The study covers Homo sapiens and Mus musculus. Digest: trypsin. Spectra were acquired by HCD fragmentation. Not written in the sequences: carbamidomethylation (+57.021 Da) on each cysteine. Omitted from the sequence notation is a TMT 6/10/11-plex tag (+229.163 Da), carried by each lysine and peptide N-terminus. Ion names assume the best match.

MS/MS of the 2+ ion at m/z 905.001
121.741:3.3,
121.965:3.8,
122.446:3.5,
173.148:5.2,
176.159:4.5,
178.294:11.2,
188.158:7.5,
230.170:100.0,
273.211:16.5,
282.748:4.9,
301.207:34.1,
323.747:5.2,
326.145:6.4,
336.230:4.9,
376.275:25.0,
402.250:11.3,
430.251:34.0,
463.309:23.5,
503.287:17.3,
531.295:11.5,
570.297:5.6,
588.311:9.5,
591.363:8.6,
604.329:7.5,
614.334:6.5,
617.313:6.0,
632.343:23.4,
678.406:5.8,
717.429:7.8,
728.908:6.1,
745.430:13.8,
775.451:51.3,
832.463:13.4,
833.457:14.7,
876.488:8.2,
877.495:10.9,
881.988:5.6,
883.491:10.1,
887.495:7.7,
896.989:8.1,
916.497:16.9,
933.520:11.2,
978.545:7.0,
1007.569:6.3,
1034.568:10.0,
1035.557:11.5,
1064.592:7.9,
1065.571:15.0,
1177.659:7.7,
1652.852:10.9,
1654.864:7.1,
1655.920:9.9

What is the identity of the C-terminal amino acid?
That is lysine (K).

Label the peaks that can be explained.
376.275 → y1 +K
463.309 → y2 +S
591.363 → y3 +Q
678.406 → y4 +S
775.451 → y5 +P
876.488 → y6 +T
1064.592 → y8 +ST
1177.659 → y9 +L
301.207 → b1 +A
430.251 → b2 +E
531.295 → b3 +T
632.343 → b4 +T
745.430 → b5 +L
832.463 → b6 +S
933.520 → b7 +T
1034.568 → b8 +T
614.334 → b4-H2O
273.211 → a1
402.250 → a2
230.170 → whole tag

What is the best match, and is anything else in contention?
AETTLSTTPSQSK (0.99)

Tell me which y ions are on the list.
y1, y2, y3, y4, y5, y6, y8 and y9.